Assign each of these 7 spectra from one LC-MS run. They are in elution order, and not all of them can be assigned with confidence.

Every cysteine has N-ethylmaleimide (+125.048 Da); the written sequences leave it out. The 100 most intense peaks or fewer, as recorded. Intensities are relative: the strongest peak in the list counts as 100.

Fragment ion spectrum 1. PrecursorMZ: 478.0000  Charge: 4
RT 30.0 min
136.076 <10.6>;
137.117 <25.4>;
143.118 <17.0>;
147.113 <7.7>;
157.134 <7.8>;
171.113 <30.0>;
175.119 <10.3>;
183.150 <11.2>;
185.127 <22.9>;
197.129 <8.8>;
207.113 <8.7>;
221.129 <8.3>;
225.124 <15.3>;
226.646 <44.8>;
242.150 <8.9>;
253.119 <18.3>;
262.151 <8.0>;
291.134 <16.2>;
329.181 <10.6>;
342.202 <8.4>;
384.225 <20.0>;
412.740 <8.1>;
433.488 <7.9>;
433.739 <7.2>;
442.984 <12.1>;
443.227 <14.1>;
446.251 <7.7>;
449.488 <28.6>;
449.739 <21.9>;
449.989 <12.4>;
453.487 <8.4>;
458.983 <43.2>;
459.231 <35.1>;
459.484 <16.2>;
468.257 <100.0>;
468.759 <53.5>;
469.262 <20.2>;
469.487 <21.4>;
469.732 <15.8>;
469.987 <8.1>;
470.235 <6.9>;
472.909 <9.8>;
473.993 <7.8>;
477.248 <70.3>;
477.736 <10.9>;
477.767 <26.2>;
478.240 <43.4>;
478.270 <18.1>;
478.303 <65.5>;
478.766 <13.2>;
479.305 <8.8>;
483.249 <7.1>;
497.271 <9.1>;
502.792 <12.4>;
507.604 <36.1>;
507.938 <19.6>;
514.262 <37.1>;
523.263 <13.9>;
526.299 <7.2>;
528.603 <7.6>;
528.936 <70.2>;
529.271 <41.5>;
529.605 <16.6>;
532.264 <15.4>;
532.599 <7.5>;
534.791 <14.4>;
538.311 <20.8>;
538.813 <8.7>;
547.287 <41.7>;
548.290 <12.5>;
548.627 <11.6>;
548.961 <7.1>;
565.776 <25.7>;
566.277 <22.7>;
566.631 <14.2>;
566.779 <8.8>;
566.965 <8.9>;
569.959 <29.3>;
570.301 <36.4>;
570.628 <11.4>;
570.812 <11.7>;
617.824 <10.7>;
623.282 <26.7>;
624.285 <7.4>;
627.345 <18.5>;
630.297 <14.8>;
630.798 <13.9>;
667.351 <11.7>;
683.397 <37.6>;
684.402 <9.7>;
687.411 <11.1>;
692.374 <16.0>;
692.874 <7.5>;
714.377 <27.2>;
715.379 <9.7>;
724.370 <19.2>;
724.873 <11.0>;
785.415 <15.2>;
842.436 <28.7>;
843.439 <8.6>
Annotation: y1 185.127, y3^2 226.646, y8^2 534.791, y11^2 667.351, y12^2 724.370, y12^3 483.249, y13^3 528.936, y14^3 566.631, y15^4 449.488, y7-17^2 469.732, y8-64^2 502.792, y12-64^2 692.374, y15^4 isotope 449.739, y15^4 2nd isotope 449.989, y7-17^2 isotope 470.235, y13^3 isotope 529.271, y13^3 2nd isotope 529.605, y14^3 isotope 566.965, y12-64^2 isotope 692.874, y12^2 isotope 724.873
First choice: NPIHNGHALLM(ox)QDTR(+10)R(+10) [confident]
Molecular formula: C66[13C]12H129N21[15N]8O24S
Precursor neutral mass: 1907.971 Da
Order taken from the database: G6-A8, L9-D13, T14-R15

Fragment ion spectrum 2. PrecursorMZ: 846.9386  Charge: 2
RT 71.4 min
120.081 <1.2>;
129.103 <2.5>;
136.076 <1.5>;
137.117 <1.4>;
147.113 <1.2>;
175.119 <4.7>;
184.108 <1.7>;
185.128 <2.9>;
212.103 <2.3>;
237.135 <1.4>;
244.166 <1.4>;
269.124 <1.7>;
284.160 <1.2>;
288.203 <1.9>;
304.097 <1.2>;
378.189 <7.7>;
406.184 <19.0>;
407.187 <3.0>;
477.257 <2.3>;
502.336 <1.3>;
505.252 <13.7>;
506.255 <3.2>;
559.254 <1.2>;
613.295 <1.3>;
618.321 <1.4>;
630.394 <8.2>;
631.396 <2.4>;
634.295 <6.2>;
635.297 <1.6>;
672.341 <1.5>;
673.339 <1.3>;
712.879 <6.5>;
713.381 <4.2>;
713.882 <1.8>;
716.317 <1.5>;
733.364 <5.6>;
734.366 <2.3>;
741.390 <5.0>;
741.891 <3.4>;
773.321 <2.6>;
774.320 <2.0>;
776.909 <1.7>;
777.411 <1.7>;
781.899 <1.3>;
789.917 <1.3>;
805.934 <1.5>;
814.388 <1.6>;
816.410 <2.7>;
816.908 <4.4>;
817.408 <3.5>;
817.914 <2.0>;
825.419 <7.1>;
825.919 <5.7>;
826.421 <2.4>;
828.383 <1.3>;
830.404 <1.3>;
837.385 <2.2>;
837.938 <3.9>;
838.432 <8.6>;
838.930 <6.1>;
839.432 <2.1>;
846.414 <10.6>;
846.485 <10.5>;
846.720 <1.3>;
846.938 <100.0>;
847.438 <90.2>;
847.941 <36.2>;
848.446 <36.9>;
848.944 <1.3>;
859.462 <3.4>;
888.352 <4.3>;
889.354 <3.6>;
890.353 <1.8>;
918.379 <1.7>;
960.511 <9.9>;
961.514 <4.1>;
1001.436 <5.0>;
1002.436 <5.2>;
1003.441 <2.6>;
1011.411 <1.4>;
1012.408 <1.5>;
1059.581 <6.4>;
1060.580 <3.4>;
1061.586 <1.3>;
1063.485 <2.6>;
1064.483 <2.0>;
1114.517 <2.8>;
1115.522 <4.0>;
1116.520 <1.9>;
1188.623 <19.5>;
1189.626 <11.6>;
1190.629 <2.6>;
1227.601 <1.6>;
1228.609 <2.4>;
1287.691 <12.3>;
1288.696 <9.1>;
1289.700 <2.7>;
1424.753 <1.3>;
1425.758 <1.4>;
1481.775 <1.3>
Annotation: y1 175.119, y2 288.203, y4 502.336, y6 630.394, y8 859.462, y9 960.511, y10 1059.581, y11 1188.623, y12 1287.691, y13 1424.753, y13^2 712.879, y14 1481.775, y14^2 741.390, y15^2 776.909, b2 212.103, b3 269.124, b4 406.184, b5 505.252, b6 634.295, b7 733.364, b10 1063.485, a2 184.108, a4 378.189, a5 477.257, p-18^2 837.938, p-17^2 838.432, p^2 846.938, internal HV 237.135, b4 isotope 407.187, b5 isotope 506.255, y6 isotope 631.396, b6 isotope 635.297, y13^2 isotope 713.381, y13^2 2nd isotope 713.882, b7 isotope 734.366, y14^2 isotope 741.891, y15^2 isotope 777.411, p-17^2 isotope 838.930, p-17^2 2nd isotope 839.432, p^2 isotope 847.438, p^2 2nd isotope 847.941, p^2 3rd isotope 848.446, y9 isotope 961.514, y10 isotope 1060.580, y10 2nd isotope 1061.586, b10 isotope 1064.483, y11 isotope 1189.626, y11 2nd isotope 1190.629, y12 isotope 1288.696, y12 2nd isotope 1289.700, y13 isotope 1425.758
First choice: (+26)-NAGHVEVTNDGATILR [likely]
Precursor neutral mass: 1691.863 Da

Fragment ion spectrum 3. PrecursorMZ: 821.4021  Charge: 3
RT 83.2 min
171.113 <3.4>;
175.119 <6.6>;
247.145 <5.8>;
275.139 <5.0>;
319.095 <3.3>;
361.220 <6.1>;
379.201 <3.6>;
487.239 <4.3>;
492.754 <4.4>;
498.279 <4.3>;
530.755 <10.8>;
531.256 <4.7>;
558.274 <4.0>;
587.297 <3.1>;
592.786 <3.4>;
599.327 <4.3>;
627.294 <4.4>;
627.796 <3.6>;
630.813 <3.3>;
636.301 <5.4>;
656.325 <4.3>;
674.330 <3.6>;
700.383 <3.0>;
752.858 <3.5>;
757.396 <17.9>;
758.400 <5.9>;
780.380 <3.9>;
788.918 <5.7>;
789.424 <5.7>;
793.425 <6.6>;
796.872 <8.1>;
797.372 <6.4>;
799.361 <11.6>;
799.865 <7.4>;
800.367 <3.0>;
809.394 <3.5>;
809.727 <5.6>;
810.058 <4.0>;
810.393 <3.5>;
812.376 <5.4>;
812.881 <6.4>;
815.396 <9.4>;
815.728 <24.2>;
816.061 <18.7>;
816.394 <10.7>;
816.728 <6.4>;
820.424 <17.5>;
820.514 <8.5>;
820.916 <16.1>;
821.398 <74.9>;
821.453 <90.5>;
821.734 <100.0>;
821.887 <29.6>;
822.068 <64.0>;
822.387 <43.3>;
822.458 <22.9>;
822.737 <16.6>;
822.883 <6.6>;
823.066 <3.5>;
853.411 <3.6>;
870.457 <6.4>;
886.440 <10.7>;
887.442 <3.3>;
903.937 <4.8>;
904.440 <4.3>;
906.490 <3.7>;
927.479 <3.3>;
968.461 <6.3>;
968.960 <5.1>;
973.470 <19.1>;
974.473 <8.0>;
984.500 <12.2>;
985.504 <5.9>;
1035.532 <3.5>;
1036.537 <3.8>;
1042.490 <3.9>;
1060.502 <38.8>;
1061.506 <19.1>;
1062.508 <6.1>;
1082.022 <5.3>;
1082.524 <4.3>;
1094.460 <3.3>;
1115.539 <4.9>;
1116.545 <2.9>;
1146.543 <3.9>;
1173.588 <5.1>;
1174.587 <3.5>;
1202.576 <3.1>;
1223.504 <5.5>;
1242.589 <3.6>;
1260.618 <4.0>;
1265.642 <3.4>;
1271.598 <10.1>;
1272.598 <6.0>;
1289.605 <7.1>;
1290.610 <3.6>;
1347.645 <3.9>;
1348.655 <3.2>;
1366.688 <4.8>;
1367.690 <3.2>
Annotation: y1 175.119, y3 361.220, y4 498.279, y5 599.327, y7 757.396, y7^2 379.201, y8 886.440, y9 973.470, y9^2 487.239, y10 1060.502, y10^2 530.755, y11 1173.588, y11^2 587.297, y12 1260.618, y12^2 630.813, y13 1347.645, y13^2 674.330, y16^2 796.872, y18^2 903.937, y19^2 968.461, y21^2 1082.022, y22^2 1146.543, b1 171.113, b5 656.325, b7 870.457, b8 927.479, b9 984.500, b9^2 492.754, b10 1115.539, b10^2 558.274, b11 1202.576, b12 1289.605, y10-18 1042.490, b11-18^2 592.786, b12-18 1271.598, b12-18^2 636.301, p-18^3 815.396, p-17^3 815.728, p^3 821.398, y10^2 isotope 531.256, y7 isotope 758.400, y16^2 isotope 797.372, p-17^3 isotope 816.061, p-17^3 2nd isotope 816.394, p-17^3 3rd isotope 816.728, p^3 isotope 821.734, p^3 2nd isotope 822.068, y8 isotope 887.442, y18^2 isotope 904.440, y19^2 isotope 968.960, y9 isotope 974.473, b9 isotope 985.504, y10 isotope 1061.506, y10 2nd isotope 1062.508, y21^2 isotope 1082.524, b10 isotope 1116.545, y11 isotope 1174.587, b12-18 isotope 1272.598, b12 isotope 1290.610, y13 isotope 1348.655
First choice: (ac)-KENLETLGGMSSISSEGTTHSVR [probable]
Molecular formula: C100H168N30O40S
Precursor neutral mass: 2461.184 Da
Order taken from the database: N3-L4, T6-L7, G17-T18, S21-V22

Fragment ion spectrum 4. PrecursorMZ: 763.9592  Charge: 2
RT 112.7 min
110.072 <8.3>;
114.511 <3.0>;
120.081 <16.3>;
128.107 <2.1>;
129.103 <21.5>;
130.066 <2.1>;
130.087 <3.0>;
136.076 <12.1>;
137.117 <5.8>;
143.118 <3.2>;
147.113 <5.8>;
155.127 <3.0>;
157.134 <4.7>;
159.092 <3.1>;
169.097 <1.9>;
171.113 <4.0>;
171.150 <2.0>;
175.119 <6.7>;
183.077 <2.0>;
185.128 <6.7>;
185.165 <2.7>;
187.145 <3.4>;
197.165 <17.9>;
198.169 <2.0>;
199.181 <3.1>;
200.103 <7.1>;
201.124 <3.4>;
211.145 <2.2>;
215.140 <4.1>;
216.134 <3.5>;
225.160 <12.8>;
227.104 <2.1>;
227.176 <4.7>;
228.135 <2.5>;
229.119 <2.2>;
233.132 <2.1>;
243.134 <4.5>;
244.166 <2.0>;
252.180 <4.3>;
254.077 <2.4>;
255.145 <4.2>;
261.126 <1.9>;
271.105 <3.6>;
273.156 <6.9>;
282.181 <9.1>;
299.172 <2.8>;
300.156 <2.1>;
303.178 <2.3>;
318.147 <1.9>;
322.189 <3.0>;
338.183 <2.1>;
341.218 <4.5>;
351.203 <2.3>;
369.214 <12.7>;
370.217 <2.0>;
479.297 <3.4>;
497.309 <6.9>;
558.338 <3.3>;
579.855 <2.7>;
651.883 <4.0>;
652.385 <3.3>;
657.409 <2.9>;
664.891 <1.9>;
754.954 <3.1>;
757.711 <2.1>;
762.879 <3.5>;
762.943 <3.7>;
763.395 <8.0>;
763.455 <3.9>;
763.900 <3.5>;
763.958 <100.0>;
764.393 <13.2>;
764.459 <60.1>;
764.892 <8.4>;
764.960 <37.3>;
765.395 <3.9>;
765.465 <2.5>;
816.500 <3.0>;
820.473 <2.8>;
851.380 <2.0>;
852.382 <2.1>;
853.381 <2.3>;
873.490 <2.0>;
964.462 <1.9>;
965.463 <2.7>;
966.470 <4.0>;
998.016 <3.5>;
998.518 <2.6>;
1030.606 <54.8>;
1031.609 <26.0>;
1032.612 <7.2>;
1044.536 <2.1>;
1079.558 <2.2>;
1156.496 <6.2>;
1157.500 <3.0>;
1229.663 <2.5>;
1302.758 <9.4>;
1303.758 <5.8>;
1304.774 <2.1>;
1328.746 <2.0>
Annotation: y1 175.119, y2 303.178, y5 558.338, y6 657.409, y7 820.473, y9 1030.606, y10^2 579.855, y12 1302.758, y12^2 651.883, b2 225.160, b3 282.181, b4 369.214, b5 497.309, b4-18 351.203, b5-18 479.297, a2 197.165, a4 341.218, p-18^2 754.954, p^2 763.958, internal GSK-18 255.145, internal GSK 273.156, imm. Y 136.076, a2 isotope 198.169, b4 isotope 370.217, y12^2 isotope 652.385, p^2 isotope 764.459, p^2 2nd isotope 764.960, p^2 3rd isotope 765.465, y9 isotope 1031.609, y9 2nd isotope 1032.612, y12 isotope 1303.758
First choice: (+26)-VVGSKPLYVALAQR [likely]
Precursor neutral mass: 1525.904 Da

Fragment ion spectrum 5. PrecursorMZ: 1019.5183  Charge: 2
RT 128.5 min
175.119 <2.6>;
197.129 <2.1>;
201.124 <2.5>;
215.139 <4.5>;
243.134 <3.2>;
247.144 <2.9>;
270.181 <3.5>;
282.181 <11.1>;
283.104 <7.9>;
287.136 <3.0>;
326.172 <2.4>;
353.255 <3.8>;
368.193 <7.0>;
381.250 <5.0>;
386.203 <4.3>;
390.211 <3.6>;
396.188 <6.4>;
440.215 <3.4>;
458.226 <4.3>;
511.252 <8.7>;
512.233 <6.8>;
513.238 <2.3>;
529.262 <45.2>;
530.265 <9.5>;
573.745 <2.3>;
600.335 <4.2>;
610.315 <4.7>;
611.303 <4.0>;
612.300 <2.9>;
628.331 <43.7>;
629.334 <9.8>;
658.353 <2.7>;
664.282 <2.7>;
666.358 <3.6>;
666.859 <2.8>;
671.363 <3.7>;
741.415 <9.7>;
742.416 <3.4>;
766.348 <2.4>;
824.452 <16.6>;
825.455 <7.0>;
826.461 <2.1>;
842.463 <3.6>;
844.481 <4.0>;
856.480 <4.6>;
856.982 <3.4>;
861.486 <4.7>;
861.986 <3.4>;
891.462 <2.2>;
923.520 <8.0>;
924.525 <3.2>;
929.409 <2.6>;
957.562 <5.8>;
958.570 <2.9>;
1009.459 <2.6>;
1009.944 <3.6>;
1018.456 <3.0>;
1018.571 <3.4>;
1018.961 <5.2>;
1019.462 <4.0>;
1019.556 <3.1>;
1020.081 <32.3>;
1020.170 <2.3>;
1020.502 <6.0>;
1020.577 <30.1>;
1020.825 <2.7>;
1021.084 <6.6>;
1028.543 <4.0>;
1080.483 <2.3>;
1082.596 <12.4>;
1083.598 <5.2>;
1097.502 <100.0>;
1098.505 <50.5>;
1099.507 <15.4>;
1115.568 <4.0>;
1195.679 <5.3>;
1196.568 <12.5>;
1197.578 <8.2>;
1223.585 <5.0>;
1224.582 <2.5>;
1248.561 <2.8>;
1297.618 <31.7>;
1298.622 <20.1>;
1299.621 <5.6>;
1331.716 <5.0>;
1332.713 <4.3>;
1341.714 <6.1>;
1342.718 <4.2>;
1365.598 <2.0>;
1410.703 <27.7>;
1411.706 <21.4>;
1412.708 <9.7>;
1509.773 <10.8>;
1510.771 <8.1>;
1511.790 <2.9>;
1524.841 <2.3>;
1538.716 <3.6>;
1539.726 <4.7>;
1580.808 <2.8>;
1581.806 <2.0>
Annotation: y1 175.119, y3 390.211, y6 766.348, y7 929.409, y9 1097.502, y10 1196.568, y11 1297.618, y12 1410.703, y13 1509.773, y14 1580.808, b2 243.134, b4 458.226, b5 529.262, b6 628.331, b7 741.415, b8 842.463, y9-17 1080.483, b3-18 326.172, b4-18 440.215, b5-18 511.252, b5-17 512.233, b6-18 610.315, b6-17 611.303, b8-18 824.452, b9-18 923.520, a2 215.139, a6 600.335, internal VP 197.129, internal VT 201.124, internal TNA 287.136, internal VTNA 386.203, b5-17 isotope 513.238, b5 isotope 530.265, b6 isotope 629.334, b7 isotope 742.416, b8-18 isotope 825.455, b8-18 2nd isotope 826.461, b9-18 isotope 924.525, y9 isotope 1098.505, y9 2nd isotope 1099.507, y10 isotope 1197.578, y11 isotope 1298.622, y11 2nd isotope 1299.621, y12 isotope 1411.706, y12 2nd isotope 1412.708, y13 isotope 1510.771, y14 isotope 1581.806
First choice: (ac)-TVTNAVITVPAYFNDSQR [probable]
Molecular formula: C90H140N24O30
Protein match: Heat shock 70 kDa protein cognate 4 (Hsc70-4, P11147)
Species: Drosophila melanogaster
Precursor neutral mass: 2037.022 Da
Order taken from the database: T1-V2, T3-N4, P10-A11, F13-D15, S16-Q17

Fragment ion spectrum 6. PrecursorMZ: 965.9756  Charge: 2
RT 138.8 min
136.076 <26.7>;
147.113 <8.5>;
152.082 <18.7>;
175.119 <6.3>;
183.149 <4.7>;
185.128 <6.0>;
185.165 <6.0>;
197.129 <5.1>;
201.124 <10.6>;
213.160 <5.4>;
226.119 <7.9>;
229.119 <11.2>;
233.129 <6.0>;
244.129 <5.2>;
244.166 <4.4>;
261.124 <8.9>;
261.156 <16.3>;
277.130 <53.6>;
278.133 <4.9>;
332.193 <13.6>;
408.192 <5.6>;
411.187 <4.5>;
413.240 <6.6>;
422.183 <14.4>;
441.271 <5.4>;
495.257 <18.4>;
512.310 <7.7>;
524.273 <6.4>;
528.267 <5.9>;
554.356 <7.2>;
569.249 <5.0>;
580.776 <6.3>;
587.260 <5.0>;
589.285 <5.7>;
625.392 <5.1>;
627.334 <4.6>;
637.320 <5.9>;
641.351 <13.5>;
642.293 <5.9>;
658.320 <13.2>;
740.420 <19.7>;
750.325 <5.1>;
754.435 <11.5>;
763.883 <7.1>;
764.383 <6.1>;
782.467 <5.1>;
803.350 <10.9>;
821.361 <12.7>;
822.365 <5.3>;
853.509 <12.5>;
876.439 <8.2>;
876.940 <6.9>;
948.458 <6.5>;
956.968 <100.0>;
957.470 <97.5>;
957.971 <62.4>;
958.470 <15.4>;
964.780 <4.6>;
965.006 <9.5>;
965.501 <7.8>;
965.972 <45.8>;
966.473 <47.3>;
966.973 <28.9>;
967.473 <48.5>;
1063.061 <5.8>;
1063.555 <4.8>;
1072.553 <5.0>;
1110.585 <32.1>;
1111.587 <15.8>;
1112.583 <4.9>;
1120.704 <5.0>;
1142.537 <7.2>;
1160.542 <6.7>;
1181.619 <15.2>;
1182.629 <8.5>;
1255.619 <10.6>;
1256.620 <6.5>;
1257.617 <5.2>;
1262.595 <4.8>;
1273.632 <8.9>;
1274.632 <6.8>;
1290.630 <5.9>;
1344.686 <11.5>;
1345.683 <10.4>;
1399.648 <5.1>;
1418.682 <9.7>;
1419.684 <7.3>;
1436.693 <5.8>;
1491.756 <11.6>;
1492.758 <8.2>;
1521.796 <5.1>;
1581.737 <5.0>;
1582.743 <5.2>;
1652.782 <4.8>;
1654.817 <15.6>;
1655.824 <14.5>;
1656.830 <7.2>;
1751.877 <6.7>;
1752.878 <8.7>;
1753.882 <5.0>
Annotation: -
First choice: not identified
Precursor neutral mass: 1929.937 Da

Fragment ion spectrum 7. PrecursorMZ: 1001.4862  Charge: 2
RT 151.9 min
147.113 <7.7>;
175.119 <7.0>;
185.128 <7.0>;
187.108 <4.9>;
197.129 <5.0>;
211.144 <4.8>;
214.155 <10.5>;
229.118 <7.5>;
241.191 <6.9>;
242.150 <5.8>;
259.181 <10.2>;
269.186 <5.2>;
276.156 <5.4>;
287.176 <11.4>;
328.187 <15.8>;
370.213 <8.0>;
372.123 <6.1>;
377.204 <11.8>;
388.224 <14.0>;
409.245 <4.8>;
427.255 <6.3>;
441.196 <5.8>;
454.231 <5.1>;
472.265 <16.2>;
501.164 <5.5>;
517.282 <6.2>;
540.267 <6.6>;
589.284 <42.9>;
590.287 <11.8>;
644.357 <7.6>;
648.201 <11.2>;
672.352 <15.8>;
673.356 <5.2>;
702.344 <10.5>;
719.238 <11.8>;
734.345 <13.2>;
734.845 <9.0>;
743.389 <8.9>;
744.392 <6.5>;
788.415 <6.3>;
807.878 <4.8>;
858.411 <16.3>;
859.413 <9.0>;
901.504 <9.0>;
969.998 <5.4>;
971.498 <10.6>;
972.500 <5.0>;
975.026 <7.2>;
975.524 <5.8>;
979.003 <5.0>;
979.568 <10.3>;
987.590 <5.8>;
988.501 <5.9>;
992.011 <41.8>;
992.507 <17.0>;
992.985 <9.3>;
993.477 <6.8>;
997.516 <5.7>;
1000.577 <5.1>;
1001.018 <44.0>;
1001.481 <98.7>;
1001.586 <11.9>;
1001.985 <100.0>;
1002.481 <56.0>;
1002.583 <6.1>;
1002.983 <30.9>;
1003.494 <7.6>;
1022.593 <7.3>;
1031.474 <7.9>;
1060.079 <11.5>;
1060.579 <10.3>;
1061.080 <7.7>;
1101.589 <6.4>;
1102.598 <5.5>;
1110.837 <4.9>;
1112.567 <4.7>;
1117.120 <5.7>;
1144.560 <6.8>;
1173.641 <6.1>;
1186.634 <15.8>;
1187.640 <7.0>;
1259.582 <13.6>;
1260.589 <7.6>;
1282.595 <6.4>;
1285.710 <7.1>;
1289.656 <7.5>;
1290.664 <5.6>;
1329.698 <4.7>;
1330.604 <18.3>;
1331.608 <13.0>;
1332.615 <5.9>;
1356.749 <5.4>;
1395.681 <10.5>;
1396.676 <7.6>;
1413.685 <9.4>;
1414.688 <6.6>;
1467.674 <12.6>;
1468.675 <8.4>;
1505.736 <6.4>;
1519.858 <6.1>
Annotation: y1 147.113, y2 276.156, y3 377.204, y5 589.284, y8 1031.474, y9 1144.560, y10 1259.582, y12 1467.674, y12^2 734.345, y13^2 807.878, b2 287.176, b3 388.224, b5 672.352, b6 743.389, b7 858.411, b8 971.498, b11 1413.685, b3-18 370.213, b4-18 517.282, b10-18 1282.595, b11-18 1395.681, a2 259.181, a5 644.357, p^2 1001.481, y5 isotope 590.287, b5 isotope 673.356, y12^2 isotope 734.845, b6 isotope 744.392, b7 isotope 859.413, b8 isotope 972.500, p^2 isotope 1001.985, p^2 2nd isotope 1002.481, p^2 3rd isotope 1002.983, y10 isotope 1260.589, b11-18 isotope 1396.676, b11 isotope 1414.688, y12 isotope 1468.675
First choice: (+26)-LFTFHADICTLPDTEK [probable]
Protein match: Albumin (ALB, P02769)
Species: Bos taurus
Precursor neutral mass: 2000.958 Da
Order taken from the database: L1-F2, C9-L11, P12-D13

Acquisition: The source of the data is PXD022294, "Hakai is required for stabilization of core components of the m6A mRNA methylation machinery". Sample from Drosophila melanogaster. Sample details: strain: S2R+; material: cells; silac mix: Hakai knockdown (heavy) vs lacZ control knockdown (light), forward. The peptides come from proteins digested with trypsin. Fragmentation by HCD; spectra measured on Q Exactive Plus.